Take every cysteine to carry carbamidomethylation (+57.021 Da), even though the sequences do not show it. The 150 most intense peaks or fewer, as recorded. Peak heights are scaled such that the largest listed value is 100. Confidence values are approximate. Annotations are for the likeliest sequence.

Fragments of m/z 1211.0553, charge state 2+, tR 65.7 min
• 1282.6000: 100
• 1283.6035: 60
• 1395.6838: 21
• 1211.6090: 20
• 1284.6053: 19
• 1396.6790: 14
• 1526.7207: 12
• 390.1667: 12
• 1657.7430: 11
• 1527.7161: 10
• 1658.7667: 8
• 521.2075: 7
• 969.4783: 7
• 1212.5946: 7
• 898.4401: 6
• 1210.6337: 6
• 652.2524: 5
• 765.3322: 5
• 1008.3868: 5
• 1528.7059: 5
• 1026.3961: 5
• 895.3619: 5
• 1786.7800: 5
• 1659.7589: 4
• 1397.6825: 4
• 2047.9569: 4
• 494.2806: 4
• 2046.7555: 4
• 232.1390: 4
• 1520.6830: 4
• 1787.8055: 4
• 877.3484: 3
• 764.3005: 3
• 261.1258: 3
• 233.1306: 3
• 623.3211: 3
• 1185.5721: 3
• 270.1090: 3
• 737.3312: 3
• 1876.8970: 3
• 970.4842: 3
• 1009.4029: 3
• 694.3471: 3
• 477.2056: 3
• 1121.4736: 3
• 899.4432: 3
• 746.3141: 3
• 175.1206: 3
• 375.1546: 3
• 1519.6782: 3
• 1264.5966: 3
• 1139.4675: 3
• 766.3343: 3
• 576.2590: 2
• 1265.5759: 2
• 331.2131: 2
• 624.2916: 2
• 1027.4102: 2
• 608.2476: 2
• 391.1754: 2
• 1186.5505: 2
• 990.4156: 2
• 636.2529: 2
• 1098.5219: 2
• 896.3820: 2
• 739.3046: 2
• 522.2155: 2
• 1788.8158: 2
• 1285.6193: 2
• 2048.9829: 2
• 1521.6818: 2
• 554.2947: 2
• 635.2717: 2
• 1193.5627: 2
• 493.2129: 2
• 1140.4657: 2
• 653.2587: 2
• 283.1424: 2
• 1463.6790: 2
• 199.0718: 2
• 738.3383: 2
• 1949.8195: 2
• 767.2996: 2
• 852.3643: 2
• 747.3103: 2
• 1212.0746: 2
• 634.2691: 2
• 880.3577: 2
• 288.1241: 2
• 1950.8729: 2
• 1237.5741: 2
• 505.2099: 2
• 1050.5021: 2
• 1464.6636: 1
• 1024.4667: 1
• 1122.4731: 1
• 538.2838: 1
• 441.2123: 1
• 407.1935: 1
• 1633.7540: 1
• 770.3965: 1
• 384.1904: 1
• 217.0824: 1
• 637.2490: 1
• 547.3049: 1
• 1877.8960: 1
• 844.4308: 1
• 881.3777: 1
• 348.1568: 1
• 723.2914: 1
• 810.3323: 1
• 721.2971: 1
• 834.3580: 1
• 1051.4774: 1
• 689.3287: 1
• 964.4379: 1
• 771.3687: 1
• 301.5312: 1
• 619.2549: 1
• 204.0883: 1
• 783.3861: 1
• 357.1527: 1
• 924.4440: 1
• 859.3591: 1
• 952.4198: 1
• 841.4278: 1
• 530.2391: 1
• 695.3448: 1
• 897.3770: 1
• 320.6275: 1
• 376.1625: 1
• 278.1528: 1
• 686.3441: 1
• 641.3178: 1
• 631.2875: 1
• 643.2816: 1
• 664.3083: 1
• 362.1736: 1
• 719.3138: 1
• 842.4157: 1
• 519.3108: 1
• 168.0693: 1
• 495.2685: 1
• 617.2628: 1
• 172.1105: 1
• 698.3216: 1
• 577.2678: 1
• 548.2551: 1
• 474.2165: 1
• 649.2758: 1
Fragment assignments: 175.1206 -> y(1) +R, 232.1390 -> y(2) +G, 331.2131 -> y(3) +V, 494.2806 -> y(4) +Y, 623.3211 -> y(5) +E, 694.3471 -> y(6) +A, 841.4278 -> y(7) +F, 898.4401 -> y(8) +G, 969.4783 -> y(9) +A, 1098.5219 -> y(10) +E, 1185.5721 -> y(11) +S, 1282.6000 -> y(12) +P, 1395.6838 -> y(13) +L, 1526.7207 -> y(14) +M, 1657.7430 -> y(15) +M, 1786.7800 -> y(16) +E, 217.0824 -> b(2) +DT, 288.1241 -> b(3) +A, 375.1546 -> b(4) +S, 635.2717 -> b(6) +PY, 764.3005 -> b(7) +E, 895.3619 -> b(8) +M, 1026.3961 -> b(9) +M, 1139.4675 -> b(10) +L, 1264.5966 -> y(12)-H2O, 1265.5759 -> y(12)-NH3, 199.0718 -> b(2)-H2O, 270.1090 -> b(3)-H2O, 617.2628 -> b(6)-H2O, 746.3141 -> b(7)-H2O, 877.3484 -> b(8)-H2O, 1008.3868 -> b(9)-H2O, 1121.4736 -> b(10)-H2O, 233.1306 -> int. PY-CO, 261.1258 -> int. PY, 348.1568 -> int. SPY, 390.1667 -> int. PYE, 521.2075 -> int. PYEM, 765.3322 -> int. PYEMML, 522.2155 -> int. PYEM isotope, 695.3448 -> y(6) isotope, 766.3343 -> int. PYEMML isotope, 899.4432 -> y(8) isotope, 970.4842 -> y(9) isotope, 1122.4731 -> b(10)-H2O isotope, 1140.4657 -> b(10) isotope, 1283.6035 -> y(12) isotope, 1284.6053 -> y(12) 2nd isotope, 1285.6193 -> y(12) 3rd isotope, 1396.6790 -> y(13) isotope, 1397.6825 -> y(13) 2nd isotope, 1527.7161 -> y(14) isotope
What it could be:
- DTASPYEMMLPSEAGFAEYVGR - 99%
Modified residues: none | Monoisotopic mass: 2420.0664 Da | Precursor mass error: +12.2 ppm | Explained intensity: 66% | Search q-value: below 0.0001 | Taxon: Homo sapiens

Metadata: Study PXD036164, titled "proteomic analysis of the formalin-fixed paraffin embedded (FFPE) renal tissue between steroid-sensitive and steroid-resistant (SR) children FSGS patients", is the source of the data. Sample species: Homo sapiens. The sample: material: kidney biopsy, formalin-fixed paraffin-embedded; clinical group: focal segmental glomerulosclerosis (children). For digestion, trypsin was used. Which instrument and fragmentation? Q Exactive HF and HCD.